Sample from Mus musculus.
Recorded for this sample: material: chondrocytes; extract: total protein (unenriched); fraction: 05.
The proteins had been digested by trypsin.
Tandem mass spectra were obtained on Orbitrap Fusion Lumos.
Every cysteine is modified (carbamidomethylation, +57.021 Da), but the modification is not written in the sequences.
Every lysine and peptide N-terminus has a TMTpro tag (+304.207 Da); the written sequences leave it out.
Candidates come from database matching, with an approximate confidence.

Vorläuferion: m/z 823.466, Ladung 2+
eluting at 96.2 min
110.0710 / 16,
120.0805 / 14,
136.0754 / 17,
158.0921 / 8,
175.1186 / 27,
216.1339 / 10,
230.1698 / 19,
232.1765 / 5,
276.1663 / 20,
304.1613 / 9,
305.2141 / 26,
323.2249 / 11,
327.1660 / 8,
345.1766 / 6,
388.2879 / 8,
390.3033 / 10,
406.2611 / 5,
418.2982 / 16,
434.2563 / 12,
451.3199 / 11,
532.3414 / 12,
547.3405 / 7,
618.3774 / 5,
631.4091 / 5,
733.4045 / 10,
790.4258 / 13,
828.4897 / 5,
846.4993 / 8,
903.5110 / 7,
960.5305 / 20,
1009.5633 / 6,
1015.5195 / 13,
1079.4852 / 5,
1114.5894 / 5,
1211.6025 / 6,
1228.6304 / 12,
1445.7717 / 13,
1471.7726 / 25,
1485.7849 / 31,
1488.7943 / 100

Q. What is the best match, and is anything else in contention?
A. LNVGGTYFLTTR, 0.99

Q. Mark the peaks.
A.
120.0805 Imm-F
136.0754 Imm-Y
158.0921 y1-NH3
175.1186 y1
276.1663 y2
305.2141 intact tag
390.3033 a1
418.2982 b1
532.3414 b2
631.4091 b3
828.4897 b6-H2O
846.4993 b6
1009.5633 b7
1015.5195 y9
1114.5894 y10
1211.6025 y11-NH3
1228.6304 y11

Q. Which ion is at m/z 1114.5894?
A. m/z 1114.5894 is labelled y10, which refers to the last 10 residues (VGGTYFLTTR), charge 1+.

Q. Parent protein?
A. BTB/POZ domain-containing protein KCTD5 (Kctd5, Q8VC57), residues 48 to 59.